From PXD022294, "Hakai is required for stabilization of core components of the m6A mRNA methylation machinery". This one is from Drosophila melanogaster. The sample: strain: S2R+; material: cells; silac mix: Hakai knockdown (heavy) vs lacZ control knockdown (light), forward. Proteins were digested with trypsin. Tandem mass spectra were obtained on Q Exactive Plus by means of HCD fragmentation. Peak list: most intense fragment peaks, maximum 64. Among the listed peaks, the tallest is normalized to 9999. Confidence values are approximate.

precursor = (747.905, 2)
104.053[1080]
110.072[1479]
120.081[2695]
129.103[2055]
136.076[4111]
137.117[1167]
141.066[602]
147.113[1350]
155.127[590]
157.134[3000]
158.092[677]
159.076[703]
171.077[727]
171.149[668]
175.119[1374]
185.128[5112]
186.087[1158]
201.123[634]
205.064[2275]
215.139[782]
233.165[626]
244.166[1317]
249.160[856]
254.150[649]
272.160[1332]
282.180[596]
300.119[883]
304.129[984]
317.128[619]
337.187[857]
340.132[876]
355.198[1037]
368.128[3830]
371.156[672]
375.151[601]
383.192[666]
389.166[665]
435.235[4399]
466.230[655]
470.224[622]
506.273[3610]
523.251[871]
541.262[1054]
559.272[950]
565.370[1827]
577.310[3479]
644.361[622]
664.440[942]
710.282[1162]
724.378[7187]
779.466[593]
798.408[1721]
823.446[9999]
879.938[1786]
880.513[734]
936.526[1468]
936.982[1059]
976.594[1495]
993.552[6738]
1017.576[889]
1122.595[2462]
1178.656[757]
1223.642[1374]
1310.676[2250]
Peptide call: IASTEGIVFAAPYR
Confidence: almost certain
Mods: none
Chemical formula: C69H107N17O20
Monoisotopic mass: 1493.7878 Da
Bonds covered: 11 of 13
Precursor neutral mass: 1493.795 Da
Stretches of unproven order: I1-A2, P12-Y13
Annotated peaks:
823.45	y7
724.38	y6
993.55	y9
185.13	b2
435.24	y3
136.08	imm Y
506.27	y4
577.31	y5
157.13	a2
120.08	imm F
1122.60	y10
1310.68	y12
936.53	y8
175.12	y1
1223.64	y11
272.16	b3
244.17	a3
541.26	b6-H2O
355.20	b4-H2O
559.27	b6
159.08	int(AS)
158.09	y1-NH3
389.17	int(ASTE)
254.15	b3-H2O
141.07	int(AS-H2O)
375.15	int(STEG)